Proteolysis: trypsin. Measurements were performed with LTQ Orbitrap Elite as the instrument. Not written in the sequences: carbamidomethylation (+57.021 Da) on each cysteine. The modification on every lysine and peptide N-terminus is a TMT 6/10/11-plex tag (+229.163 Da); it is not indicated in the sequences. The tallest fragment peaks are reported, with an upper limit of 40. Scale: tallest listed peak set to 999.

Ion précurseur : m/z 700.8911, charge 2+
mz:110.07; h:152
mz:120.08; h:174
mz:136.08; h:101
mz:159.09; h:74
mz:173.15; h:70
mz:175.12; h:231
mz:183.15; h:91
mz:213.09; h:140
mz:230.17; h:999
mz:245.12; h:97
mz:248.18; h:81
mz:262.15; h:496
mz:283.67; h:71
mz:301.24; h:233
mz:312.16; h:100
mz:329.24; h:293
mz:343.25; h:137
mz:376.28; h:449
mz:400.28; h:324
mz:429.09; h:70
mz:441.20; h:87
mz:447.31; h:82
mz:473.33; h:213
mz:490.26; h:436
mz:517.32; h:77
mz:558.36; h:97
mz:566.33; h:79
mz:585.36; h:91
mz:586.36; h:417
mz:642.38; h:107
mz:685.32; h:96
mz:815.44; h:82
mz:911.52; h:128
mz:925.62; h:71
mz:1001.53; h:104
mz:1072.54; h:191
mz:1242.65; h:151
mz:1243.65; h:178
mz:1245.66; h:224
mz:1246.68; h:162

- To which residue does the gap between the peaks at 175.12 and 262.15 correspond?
  A difference of 87.03 is observed; it matches serine (S), residue mass 87.03.

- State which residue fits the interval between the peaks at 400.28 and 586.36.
  Observed difference: 186.08. Matching residue: tryptophan (W). Residue mass: 186.08.

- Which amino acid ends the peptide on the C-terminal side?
  R = arginine.

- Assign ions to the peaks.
  y1 = 175.12, y2 = 262.15, y4 = 490.26, y9 = 1072.54, b1 = 329.24, b2 = 400.28, b3 = 586.36, b6 = 911.52, y2-NH3 = 245.12, y6-NH3 = 685.32, a1 = 301.24, a3 = 558.36, int(PD) = 213.09, int(PDV) = 312.16, int(PDVE) = 441.20, imm. W = 159.09, intact tag = 230.17

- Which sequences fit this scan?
  VAWIPDVESR
Probability correct: 0.99

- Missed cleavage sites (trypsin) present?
  No.

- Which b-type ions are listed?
  b1, b2, b3 and b6.

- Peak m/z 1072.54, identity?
  It is y9 at m/z 1072.54: the last 9 residues (AWIPDVESR), charge 1+.